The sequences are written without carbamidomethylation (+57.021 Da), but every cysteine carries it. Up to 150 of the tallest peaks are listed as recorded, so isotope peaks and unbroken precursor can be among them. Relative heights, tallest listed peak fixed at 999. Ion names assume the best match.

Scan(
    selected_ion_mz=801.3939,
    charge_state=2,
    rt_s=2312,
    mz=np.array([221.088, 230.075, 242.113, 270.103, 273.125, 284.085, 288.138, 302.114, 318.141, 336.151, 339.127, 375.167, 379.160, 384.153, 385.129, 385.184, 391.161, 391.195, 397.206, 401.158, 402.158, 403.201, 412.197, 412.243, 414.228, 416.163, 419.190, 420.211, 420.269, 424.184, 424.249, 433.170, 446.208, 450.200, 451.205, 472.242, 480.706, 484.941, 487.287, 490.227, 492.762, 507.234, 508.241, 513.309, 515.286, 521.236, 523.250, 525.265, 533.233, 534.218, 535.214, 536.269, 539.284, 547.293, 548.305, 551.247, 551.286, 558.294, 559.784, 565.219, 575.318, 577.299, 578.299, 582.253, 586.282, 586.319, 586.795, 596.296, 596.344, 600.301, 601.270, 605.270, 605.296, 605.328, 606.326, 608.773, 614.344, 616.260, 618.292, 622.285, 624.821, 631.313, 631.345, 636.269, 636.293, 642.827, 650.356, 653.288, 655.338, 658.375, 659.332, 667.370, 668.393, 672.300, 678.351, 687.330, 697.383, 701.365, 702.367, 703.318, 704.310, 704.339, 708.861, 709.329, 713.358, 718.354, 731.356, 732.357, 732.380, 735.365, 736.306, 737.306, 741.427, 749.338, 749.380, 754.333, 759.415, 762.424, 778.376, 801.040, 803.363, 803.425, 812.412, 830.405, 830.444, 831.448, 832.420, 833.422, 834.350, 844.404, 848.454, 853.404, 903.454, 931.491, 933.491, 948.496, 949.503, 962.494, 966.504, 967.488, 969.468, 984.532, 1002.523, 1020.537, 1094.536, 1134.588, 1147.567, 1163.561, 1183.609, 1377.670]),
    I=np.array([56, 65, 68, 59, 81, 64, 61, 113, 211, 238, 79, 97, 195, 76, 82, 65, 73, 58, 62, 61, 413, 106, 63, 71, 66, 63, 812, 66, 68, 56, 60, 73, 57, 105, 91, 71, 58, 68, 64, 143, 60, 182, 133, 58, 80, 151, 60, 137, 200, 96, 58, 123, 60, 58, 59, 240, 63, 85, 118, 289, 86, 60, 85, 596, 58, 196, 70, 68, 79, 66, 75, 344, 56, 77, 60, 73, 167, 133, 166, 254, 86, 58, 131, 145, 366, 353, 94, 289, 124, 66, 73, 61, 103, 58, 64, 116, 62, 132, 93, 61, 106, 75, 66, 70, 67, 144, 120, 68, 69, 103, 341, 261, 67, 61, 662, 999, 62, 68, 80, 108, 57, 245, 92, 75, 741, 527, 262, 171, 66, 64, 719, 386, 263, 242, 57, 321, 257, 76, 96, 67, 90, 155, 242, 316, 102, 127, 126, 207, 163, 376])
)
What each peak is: 318.14 y3 | 419.19 y4 | 582.25 y5 | 653.29 y6 | 754.33 y7 | 853.40 y8 | 966.50 y9 | 1094.54 y10 | 336.15 b3 | 636.29 b6 | 749.38 b7 | 848.45 b8 | 1020.54 b10 | 1183.61 b11 | 402.16 y4-NH3 | 565.22 y5-NH3 | 636.27 y6-NH3 | 948.50 y9-H2O | 1147.57 y11-H2O | 490.23 b5-H2O | 618.29 b6-H2O | 830.44 b8-H2O | 931.49 b9-H2O | 1002.52 b10-H2O | 379.16 int(YTN) | 450.20 int(AYTN) | 831.45 b8-H2O+i | 949.50 y9-H2O+i
Top hit: AYTTAQLVTAYTNAN
Match probability: 99%
Modified residues: none
Chemical formula: C70H108N18O25
Calculated monoisotopic mass: 1600.7733 Da
Mass error: -0.0 ppm
Matched intensity: 44%
Bond coverage: 9 of 14
Protein match: S-layer protein (rsaA, P35828)
Protein's organism: Caulobacter vibrioides
Cleavage: one end was not made by the enzyme
Residues whose order the peaks leave open: A1-T3, T4-A5, N13-N15

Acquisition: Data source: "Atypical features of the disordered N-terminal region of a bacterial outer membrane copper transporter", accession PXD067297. The analysed material came from Caulobacter vibrioides NA1000. Recorded for this sample: strain: NA1000; medium: PYE. The protein sample was treated with trypsin for digestion. The measurements were made on timsTOF Pro.